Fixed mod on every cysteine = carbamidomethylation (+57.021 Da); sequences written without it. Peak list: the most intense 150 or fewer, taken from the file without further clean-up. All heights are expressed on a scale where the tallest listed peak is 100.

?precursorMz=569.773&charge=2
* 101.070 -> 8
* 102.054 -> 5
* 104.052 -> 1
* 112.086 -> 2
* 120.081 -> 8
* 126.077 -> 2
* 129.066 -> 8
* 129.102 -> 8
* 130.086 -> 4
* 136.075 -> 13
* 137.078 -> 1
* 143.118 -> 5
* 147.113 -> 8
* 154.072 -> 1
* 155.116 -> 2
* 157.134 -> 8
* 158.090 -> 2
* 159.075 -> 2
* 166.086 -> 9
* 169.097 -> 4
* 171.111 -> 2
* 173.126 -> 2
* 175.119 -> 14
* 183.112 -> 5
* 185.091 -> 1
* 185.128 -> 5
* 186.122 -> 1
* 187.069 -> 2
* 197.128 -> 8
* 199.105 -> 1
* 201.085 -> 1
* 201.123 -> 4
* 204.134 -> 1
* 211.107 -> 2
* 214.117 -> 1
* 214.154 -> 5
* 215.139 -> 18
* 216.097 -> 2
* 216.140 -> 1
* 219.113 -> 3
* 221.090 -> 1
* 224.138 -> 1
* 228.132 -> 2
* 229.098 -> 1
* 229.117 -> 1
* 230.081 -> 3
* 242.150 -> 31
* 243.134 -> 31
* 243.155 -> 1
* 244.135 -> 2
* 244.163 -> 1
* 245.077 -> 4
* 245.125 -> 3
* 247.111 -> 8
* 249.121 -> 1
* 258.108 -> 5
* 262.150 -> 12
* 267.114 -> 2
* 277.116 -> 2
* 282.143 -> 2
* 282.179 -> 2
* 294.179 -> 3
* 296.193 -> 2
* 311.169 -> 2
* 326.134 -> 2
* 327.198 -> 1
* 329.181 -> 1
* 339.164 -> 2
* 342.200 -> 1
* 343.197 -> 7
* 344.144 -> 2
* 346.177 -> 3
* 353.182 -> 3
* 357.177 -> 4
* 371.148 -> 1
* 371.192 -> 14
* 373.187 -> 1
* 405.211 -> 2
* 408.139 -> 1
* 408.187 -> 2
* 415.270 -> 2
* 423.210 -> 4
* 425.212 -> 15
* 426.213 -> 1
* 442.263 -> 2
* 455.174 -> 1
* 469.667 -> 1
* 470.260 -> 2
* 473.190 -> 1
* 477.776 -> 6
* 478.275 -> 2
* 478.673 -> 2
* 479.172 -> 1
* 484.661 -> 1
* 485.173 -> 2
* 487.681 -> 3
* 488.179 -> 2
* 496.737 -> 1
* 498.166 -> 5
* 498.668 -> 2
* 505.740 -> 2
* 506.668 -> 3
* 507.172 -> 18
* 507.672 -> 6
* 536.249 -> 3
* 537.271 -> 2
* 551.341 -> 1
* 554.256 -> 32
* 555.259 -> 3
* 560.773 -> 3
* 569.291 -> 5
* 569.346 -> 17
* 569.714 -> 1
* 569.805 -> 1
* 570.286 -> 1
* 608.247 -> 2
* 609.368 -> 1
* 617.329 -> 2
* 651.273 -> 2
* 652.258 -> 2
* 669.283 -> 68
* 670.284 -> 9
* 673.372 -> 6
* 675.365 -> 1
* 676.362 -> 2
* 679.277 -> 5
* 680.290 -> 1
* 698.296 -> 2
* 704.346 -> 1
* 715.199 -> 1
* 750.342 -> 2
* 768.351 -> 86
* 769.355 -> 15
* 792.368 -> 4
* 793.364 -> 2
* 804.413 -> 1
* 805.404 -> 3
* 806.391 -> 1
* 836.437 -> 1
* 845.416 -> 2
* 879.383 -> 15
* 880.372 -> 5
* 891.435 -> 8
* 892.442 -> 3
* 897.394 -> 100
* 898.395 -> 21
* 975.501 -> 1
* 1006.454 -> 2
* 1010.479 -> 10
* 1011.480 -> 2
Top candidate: GAIEVDEYSR
Estimated probability: 99%
Formula: C48H75N13O19 | Calculated mass: 1137.5302 Da | Matched intensity: 69% | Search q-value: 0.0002 | Precursor neutral mass: 1137.531 Da | Order not shown by the fragments: G1-A2
Marked peaks:
175.119 y(1) +R
262.150 y(2) +S
425.212 y(3) +Y
554.256 y(4) +E
669.283 y(5) +D
768.351 y(6) +V
897.394 y(7) +E
1010.479 y(8) +I
505.740 y(8)^2
129.066 b(2) +GA
242.150 b(3) +I
371.192 b(4) +E
470.260 b(5) +V
158.090 y(1)-NH3
245.125 y(2)-NH3
408.187 y(3)-NH3
536.249 y(4)-H2O
651.273 y(5)-H2O
652.258 y(5)-NH3
750.342 y(6)-H2O
879.383 y(7)-H2O
880.372 y(7)-NH3
496.737 y(8)-H2O^2
224.138 b(3)-H2O
353.182 b(4)-H2O
101.070 a(2)
214.154 a(3)
343.197 a(4)
442.263 a(5)
157.134 internal AI-CO
185.128 internal AI
201.123 internal EV-CO
211.107 internal EV-H2O
215.139 internal IE-CO
229.117 internal EV
243.134 internal IE
245.077 internal DE
326.134 internal EVD-H2O
342.200 internal IEV
344.144 internal EVD
408.139 internal DEY
473.190 internal EVDE
102.054 Imm-E
112.086 Imm-R-NH3
136.075 Imm-Y
137.078 Imm-Y isotope
216.140 internal IE-CO isotope
243.155 b(3) isotope
244.135 internal IE isotope
426.213 y(3) isotope
555.259 y(4) isotope
670.284 y(5) isotope
769.355 y(6) isotope
898.395 y(7) isotope
1011.480 y(8) isotope

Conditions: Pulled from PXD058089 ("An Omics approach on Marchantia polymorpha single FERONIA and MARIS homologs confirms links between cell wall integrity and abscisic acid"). Organism of origin: Marchantia polymorpha. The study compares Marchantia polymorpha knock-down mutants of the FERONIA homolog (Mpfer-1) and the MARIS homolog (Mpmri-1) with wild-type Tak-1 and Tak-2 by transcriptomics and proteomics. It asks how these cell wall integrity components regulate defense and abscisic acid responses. Sample conditions: run type: fraction series; material: thallus with rhizoids; pooled conditions: Tak-1, Tak-2, Mpfer-1, Mpmri-1; extract: strong cation exchange fractionation; fraction: SCX fraction 5. The digest was prepared with trypsin. Fragment spectra were generated by HCD and measured on Q Exactive Plus.